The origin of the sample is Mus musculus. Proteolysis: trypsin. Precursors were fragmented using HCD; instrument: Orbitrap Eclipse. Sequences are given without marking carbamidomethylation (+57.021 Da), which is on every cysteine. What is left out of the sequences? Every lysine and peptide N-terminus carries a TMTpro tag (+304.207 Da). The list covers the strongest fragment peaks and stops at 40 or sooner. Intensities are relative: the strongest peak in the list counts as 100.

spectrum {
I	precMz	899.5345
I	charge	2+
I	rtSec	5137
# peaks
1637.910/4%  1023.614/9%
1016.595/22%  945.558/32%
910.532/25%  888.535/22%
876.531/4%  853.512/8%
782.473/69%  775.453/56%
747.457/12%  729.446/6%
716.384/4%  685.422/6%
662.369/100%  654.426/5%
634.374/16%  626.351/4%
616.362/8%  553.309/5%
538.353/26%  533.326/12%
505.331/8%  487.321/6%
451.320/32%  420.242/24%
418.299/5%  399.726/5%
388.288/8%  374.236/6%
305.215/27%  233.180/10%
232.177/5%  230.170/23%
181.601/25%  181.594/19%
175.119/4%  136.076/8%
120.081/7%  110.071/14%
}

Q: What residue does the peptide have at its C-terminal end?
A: It is lysine (K).

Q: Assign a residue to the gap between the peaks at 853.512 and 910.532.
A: Difference 57.020, in line with glycine (G) (residue mass 57.021).

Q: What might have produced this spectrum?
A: S(+27.99)LEIIGAPFSK (0.85)

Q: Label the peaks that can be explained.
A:
- 451.32: y1
- 538.35: y2
- 685.42: y3
- 782.47: y4
- 853.51: y5
- 910.53: y6
- 1023.61: y7
- 420.24: b1
- 533.33: b2
- 662.37: b3
- 775.45: b4
- 888.54: b5
- 945.56: b6
- 1016.60: b7
- 505.33: a2
- 634.37: a3
- 747.46: a4
- 120.08: imm. F
- 305.22: tag ion

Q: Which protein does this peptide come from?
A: Arginase-1 (Arg1, Q61176), residues 7 to 17; number of other genes with the same peptide: 1.

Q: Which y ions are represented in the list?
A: y1, y2, y3, y4, y5, y6 and y7.

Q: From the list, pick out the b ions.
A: b1, b2, b3, b4, b5, b6 and b7.